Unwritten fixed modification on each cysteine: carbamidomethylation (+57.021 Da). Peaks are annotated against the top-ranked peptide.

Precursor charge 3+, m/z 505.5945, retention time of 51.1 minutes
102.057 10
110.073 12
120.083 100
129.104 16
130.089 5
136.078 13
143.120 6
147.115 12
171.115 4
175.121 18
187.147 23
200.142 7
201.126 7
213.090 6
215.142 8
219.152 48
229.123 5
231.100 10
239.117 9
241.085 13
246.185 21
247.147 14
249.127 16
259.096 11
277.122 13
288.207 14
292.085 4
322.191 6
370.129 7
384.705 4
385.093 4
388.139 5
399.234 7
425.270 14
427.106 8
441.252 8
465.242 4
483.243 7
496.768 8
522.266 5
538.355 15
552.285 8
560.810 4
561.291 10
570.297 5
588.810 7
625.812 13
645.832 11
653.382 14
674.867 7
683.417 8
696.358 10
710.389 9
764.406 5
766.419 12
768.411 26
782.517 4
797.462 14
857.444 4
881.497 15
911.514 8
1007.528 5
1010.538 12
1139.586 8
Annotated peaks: 120.083 imm(F) | 219.152 a2 | 768.411 y6 | 175.121 y1 | 249.127 internal-FE-CO | 881.497 y7 | 538.355 y4 | 288.207 y2 | 425.270 y3 | 653.382 y5 | 247.147 b2 | 277.122 internal-FE | 241.085 internal-EE-H2O | 625.812 y10-H2O²⁺ | 110.073 imm(H) | 1010.538 y8 | 259.096 internal-EE | 231.100 internal-EE-CO | 102.057 imm(E) | 561.291 y9-H2O²⁺ | 441.252 y7²⁺ | 496.768 y8-H2O²⁺ | 1139.586 y9 | 370.129 internal-EEE-H2O | 201.126 internal-LN[+0.9840]-CO | 229.123 internal-LN[+0.9840] | 388.139 internal-EEE | 570.297 y9²⁺ | 384.705 y6²⁺
Ranked matches:
* VFEEELN[+0.9840]DLHLR	almost certain, 99%
Modified residues: deamidation on N7
Chemical formula: C67H103N17O23
Mass error: +13.4 ppm
Bonds covered: 10 of 11
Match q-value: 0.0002
Neutral mass: 1513.762 Da

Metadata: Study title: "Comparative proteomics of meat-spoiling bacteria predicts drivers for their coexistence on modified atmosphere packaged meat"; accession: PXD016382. Sample details: material: bacterial cells; medium: meat simulation medium; time: exponential growth phase. Protein digestion was performed with trypsin. Mass spectrometer Q Exactive HF-X, fragmentation HCD.